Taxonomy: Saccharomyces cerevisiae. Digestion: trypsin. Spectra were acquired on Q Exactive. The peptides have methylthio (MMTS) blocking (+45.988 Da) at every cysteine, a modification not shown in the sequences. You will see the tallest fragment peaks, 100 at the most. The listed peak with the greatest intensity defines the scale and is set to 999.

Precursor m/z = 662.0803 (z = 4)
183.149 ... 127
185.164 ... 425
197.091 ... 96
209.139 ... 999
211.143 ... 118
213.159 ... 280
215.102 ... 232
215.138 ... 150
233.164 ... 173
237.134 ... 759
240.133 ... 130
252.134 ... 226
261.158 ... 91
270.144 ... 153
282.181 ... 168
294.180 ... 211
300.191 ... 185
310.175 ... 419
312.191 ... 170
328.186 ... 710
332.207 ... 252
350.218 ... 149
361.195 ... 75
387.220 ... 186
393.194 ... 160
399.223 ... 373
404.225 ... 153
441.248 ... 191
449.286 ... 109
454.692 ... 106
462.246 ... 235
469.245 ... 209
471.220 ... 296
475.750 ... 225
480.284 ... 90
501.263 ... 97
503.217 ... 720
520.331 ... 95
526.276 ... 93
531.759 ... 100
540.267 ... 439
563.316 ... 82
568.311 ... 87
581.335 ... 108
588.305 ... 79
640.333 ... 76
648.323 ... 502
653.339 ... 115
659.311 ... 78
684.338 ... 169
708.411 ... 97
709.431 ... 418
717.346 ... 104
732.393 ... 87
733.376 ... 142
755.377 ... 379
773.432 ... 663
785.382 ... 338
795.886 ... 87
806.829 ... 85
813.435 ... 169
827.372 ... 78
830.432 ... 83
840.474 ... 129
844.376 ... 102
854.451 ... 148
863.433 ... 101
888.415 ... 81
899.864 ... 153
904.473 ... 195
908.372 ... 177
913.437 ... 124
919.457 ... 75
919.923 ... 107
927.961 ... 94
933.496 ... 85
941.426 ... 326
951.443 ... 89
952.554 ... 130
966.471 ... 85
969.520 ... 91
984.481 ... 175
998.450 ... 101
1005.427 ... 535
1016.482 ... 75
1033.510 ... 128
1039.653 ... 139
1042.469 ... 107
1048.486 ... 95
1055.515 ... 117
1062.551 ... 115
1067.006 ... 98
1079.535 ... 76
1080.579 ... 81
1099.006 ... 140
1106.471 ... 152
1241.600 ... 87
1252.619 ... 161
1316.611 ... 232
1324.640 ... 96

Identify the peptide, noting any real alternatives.
  HVIVTTGVGQHQM(ox)WAAQHWTWR 99%

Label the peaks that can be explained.
209.139 (a2), 237.134 (b2), 332.207 (b3-H2O), 350.218 (b3), 361.195 (y2), 393.194 (y5²⁺), 449.286 (b4), 462.246 (y3), 648.323 (y4), 708.411 (b7), 785.382 (y5), 795.886 (b14²⁺), 827.372 (y12²⁺), 913.437 (y6), 919.923 (y14²⁺), 966.471 (y7-H2O), 984.481 (y7), 1016.482 (y17-CH4SO²⁺), 1048.486 (y17²⁺), 1055.515 (y8), 1067.006 (y18-CH4SO²⁺), 1099.006 (y18²⁺), 1241.600 (y9)

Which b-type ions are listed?
b2, b3, b4, b7 and b14.

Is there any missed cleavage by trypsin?
Zero.

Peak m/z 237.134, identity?
The peak at m/z 237.134 is b2: the first 2 residues (HV), charge 1+.